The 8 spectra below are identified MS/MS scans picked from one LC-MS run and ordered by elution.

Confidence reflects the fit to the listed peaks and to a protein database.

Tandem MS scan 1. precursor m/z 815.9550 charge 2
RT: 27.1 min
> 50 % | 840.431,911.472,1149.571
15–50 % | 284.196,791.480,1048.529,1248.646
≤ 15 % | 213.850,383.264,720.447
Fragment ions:
b3: 284.196
b4: 383.264
b7: 720.447
b8: 791.480
y9: 840.431
y10: 911.472
y11: 1048.529
y12: 1149.571
y13: 1248.646
Possible peptides:
1. LAVVVTHAPAGAANPSR [90%]
Modifications: none
Backbone bonds with an ion: 6 of 16
Order taken from the database: L1-V3, P9-R17

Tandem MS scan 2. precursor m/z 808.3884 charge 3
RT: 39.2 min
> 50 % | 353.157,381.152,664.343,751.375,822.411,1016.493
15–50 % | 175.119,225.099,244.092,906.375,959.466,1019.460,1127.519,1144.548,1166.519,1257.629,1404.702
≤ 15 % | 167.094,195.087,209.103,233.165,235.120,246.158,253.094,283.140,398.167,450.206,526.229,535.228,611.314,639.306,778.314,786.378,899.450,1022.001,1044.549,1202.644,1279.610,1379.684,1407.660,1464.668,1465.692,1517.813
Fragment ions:
internal GH-CO: 167.094
y1: 175.119
internal GH: 195.087
internal HA: 209.103
internal DH-CO: 225.099
internal HP: 235.120
b3: 244.092
y2: 246.158
internal DH: 253.094
internal PGGA: 283.140
a4: 353.157
b4: 381.152
internal PGGAD: 398.167
internal PGGADQ: 526.229
b6: 535.228
y6: 664.343
y7: 751.375
b9: 778.314
y8: 822.411
b10: 906.375
y9: 959.466
y10: 1016.493
b11: 1019.460
y20²⁺: 1022.001
y11-NH3: 1127.519
y11: 1144.548
b12: 1166.519
y12: 1257.629
b13: 1279.610
y13: 1404.702
b14: 1407.660
b15: 1464.668
y14: 1517.813
Possible peptides:
1. GADHPGGADQIFIQGHASPGTYAR [99%]
Modifications: none
Backbone bonds with an ion: 15 of 23
Order taken from the database: G1-D3, P5-G6, G7-D9, P19-Y22

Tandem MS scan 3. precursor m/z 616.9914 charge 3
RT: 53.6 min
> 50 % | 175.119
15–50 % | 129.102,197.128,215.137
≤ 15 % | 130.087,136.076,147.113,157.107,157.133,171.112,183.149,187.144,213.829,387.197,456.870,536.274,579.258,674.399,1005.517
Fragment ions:
immonium Y: 136.076
y1-H2O: 157.107
internal GL: 171.112
y1: 175.119
y3: 387.197
b5: 674.399
b8: 1005.517
Possible peptides:
1. RILYQMAEMGLRPDR [90%]
Modifications: none
Backbone bonds with an ion: 4 of 14
Order taken from the database: R1-Q5, M6-E8, M9-R12, P13-D14

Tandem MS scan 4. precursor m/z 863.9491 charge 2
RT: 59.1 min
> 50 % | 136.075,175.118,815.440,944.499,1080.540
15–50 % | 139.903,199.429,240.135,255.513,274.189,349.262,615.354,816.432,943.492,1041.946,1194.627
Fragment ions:
y1: 175.118
b3-H2O: 240.135
y2: 274.189
y6: 615.354
y8: 815.440
y9: 943.492
y10: 1080.540
Possible peptides:
1. GSLEFLHQAEAQAAVR [90%]
Modifications: none
Backbone bonds with an ion: 6 of 15
Order taken from the database: G1-L6, A9-E10, A11-A14

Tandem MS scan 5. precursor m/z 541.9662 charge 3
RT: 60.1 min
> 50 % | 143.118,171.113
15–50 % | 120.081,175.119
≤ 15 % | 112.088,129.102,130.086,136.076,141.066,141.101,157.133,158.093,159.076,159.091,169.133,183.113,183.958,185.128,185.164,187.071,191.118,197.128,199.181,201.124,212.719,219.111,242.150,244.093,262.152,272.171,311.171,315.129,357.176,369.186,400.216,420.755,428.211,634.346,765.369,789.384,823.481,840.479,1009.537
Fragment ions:
immonium R-NH3: 112.088
a2: 143.118
internal LA-CO: 157.133
y1-NH3: 158.093
internal AD-CO: 159.076
b2: 171.113
y1: 175.119
internal LA: 185.128
internal AD: 187.071
b3: 242.150
internal DAG: 244.093
internal ADAG: 315.129
b4: 357.176
internal PDR: 369.186
a5: 400.216
y7²⁺: 420.755
b5: 428.211
y7-NH3: 823.481
y9-NH3: 1009.537
Possible peptides:
1. GLADAGLADPDRIAIR [90%]
Modifications: none
Backbone bonds with an ion: 6 of 15
Order taken from the database: G1-L2, G6-D9, P10-I15

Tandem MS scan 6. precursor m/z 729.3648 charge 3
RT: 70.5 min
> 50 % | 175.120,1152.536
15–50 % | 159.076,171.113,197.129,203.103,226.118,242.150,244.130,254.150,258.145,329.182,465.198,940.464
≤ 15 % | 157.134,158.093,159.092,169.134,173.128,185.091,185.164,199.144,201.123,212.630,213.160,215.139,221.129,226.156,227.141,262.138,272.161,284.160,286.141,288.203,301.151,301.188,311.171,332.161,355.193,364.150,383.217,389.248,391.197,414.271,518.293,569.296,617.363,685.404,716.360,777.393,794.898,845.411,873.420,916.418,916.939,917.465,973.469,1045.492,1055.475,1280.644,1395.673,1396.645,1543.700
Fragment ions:
y1-NH3: 158.093
b2: 159.076
internal LG: 171.113
internal SL-CO: 173.128
y1: 175.120
internal TT-H2O: 185.091
internal IT-H2O: 197.129
internal SL: 201.123
internal TT: 203.103
internal IT: 215.139
internal KP: 226.156
internal DK: 244.130
b3-H2O: 254.150
internal SLG: 258.145
b3: 272.161
y2: 288.203
a4: 301.188
b4-H2O: 311.171
b4: 329.182
internal TFD: 364.150
y3: 389.248
internal FDK: 391.197
internal TTFD: 465.198
y4: 518.293
y5: 617.363
y6: 777.393
y7: 940.464
y8: 1055.475
y9: 1152.536
y10: 1280.644
y11: 1395.673
Possible peptides:
1. ASLGITTFDKPDYC[Carbamidomethyl]VETLR [99%]
Modifications: carbamidomethylation on C14
Backbone bonds with an ion: 14 of 18
Order taken from the database: A1-S2, I5-F8
Probably co-isolated: AAVLEDLGRTDEAEFWAHR (3+), giving b3 242.150, y3 383.217, y4 569.296, y5 716.360, y6 845.411, y8 1045.492

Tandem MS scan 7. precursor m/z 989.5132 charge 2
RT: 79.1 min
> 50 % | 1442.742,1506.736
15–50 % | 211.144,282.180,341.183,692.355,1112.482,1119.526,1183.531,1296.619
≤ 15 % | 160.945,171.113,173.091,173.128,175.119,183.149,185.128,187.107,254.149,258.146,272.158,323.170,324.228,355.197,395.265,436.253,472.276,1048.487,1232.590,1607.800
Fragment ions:
internal VA: 171.113
internal AT: 173.091
a2: 173.128
y1: 175.119
internal PL-CO: 183.149
internal LA: 185.128
internal SV: 187.107
internal PL: 211.144
internal SVA: 258.146
b3-H2O: 282.180
internal PLL: 324.228
internal PLLA: 395.265
b5: 472.276
y6: 692.355
y10-CH4SO: 1048.487
y10: 1112.482
y11-CH4SO: 1119.526
y11: 1183.531
y12: 1296.619
y14-CH4SO: 1442.742
y14: 1506.736
y15: 1607.800
Possible peptides:
1. ISVATPLLASAM[Oxidation]DTVTESR [85%]
2. another sequence or form [15%]
Modifications: oxidation on M12
Backbone bonds with an ion: 7 of 18
Order taken from the database: I1-A4, P6-L7, S10-D13, T14-S18

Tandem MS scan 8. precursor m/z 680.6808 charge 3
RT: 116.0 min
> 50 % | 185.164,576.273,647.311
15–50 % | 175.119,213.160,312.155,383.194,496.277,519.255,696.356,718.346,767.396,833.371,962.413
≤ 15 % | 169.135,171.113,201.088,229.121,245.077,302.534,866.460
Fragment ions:
internal AV: 171.113
y1: 175.119
a2: 185.164
internal AE: 201.088
b2: 213.160
internal ED: 245.077
internal PVD: 312.155
internal PVDA: 383.194
internal PVDAI: 496.277
y5: 519.255
y6: 576.273
y7: 647.311
y8: 718.346
y9: 833.371
y10: 962.413
Possible peptides:
1. IVPVDAIAEAVEDAAGGSAER [90%]
Modifications: none
Backbone bonds with an ion: 8 of 20
Order taken from the database: I1-V2, P3-V11, G17-E20

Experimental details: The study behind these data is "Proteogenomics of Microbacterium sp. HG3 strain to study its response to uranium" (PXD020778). The sample was sourced from Microbacterium sp. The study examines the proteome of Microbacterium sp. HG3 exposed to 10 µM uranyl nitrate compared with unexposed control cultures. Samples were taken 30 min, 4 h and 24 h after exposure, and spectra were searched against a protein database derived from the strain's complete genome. Sample conditions: strain: HG3. Proteolysis: trypsin. Acquisition instrument: Q Exactive HF.